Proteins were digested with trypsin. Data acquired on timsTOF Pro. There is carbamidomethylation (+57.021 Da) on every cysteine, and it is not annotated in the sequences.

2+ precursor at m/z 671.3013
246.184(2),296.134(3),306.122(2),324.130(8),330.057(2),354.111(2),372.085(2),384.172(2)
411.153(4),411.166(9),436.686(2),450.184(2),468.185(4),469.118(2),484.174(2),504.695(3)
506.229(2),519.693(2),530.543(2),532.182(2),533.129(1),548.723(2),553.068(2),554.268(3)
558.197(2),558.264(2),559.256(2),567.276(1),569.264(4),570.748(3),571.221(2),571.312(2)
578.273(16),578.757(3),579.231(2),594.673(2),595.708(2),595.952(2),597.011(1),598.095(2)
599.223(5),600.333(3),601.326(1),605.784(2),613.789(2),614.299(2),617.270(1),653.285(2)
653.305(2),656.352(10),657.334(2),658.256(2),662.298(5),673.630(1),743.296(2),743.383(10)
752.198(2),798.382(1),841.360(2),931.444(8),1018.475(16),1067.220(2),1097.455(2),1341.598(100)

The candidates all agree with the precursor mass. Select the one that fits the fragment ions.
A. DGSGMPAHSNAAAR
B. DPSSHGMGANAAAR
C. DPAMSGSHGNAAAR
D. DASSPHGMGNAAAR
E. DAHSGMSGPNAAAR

Result: E, DAHSGMSGPNAAAR. In terms of matched b and y ions, the counts are 2 for A, 2 for B, 2 for C, 3 for D and 11 for E.

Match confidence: 0.99
What each peak is: a3 at 296.134, b3-H2O at 306.122, b3 at 324.130, b4 at 411.166, b5 at 468.185, b11-NH3(2+) at 504.695, b12(2+) at 548.723, y12-H2O(2+) at 569.264, y12(2+) at 578.273, b6 at 599.223, y13(2+) at 613.789, y7 at 656.352, prec-H2O(2+) at 662.298, y8 at 743.383, y10 at 931.444, y11 at 1018.475, prec at 1341.598